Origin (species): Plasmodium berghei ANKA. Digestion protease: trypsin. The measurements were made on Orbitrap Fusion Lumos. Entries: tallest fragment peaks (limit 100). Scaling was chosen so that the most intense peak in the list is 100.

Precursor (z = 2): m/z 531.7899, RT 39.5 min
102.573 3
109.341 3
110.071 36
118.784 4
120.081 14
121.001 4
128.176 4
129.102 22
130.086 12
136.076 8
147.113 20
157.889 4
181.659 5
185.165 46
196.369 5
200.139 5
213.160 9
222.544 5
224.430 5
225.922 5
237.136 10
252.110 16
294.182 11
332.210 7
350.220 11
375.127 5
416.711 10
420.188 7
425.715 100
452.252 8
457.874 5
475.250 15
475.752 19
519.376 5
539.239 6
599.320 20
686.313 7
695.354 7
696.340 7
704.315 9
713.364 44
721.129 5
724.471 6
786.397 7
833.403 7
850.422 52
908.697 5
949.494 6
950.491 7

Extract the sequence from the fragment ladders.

The precursor is at m/z 531.7899, its charge is 2+, and its neutral mass is 1061.565 Da.

y ladder as read from the C-terminus, with water plus a proton (19.018) as the base:
y1 147.113: +128.095 = K
y2 294.182: +147.069 = F
y4 452.252: +158.070 = possibly A + S, or G + T (order not shown)
y5 599.320: +147.068 = F
y6 713.364: +114.044 = N
y7 850.422: +137.058 = H
y8 949.494: +99.072 = V
Final y -> MH+: 113.08 = L/I

b ions: N-terminus first, starting mass one proton (1.007):
b2 213.160: +212.153 = possibly L/I + V (order not shown)
b3 350.220: +137.060 = H

What the steps support is LVHNF<gap 158.070>FK; they leave the rest open. Leu and Ile weigh the same, so both are written L.

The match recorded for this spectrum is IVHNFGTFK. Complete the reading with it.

GT accounts for the 158.070 gap (calc. 158.069).
The whole peptide comes to 1061.566 Da, against 1061.565 measured.

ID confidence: very high, 99%
Matched peaks:
110.071,immonium H
120.081,immonium F
129.102,y1-H2O+
130.086,y1-NH3+
147.113,y1+
185.165,a2+
213.160,b2+
237.136,internal VH
252.110,internal HN
294.182,y2+
332.210,b3-H2O+
350.220,b3+
416.711,y7-H2O++
420.188,internal NFGT
425.715,y7++
452.252,y4+
475.250,y8++
599.320,y5+
695.354,y6-H2O+
696.340,y6-NH3+
713.364,y6+
833.403,y7-NH3+
850.422,y7+
949.494,y8+